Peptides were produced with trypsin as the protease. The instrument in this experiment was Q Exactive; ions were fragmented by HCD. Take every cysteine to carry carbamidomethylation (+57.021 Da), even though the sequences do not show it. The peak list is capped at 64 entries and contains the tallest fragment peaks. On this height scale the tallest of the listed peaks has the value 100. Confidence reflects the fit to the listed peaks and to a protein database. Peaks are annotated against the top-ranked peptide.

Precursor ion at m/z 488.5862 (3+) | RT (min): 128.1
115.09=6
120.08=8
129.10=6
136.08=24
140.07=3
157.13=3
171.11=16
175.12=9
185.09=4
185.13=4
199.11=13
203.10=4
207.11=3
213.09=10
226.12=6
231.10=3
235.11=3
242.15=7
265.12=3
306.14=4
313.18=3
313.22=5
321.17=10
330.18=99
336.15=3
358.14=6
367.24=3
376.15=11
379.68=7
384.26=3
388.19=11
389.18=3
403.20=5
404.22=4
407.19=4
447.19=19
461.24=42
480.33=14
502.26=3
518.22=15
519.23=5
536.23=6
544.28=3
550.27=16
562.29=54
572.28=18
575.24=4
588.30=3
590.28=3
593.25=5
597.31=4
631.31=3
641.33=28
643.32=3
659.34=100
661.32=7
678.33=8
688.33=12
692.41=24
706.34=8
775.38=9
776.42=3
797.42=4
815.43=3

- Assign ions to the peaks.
  Y immonium = 136.08, int AL-CO = 157.13, int LG = 171.11, y(1) = 175.12, int AL = 185.13, int PT = 199.11, a(2) = 203.10, int YA-CO = 207.11, b(2)-H2O = 213.09, b(2) = 231.10, int YA = 235.11, int ALG = 242.15, int TY = 265.12, int YAA = 306.14, int AALG = 313.18, y(7)-H2O(2+) = 321.17, y(7)(2+) = 330.18, int TYA = 336.15, b(3)-H2O = 376.15, y(4) = 404.22, int TYAA = 407.19, b(4)-H2O = 447.19, y(5) = 461.24, b(5)-H2O = 518.22, b(5) = 536.23, y(6)-H2O = 544.28, y(6) = 562.29, b(6)-H2O = 631.31, y(7)-H2O = 641.33, y(7) = 659.34, b(7)-H2O = 688.33, b(7) = 706.34, y(9)-H2O = 797.42, y(9) = 815.43

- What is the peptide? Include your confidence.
  ETYAALGVPTGSAAR (prob. 0.99)

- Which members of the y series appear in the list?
  y1, y4, y5, y6, y7 and y9.

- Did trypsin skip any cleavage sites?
  None present.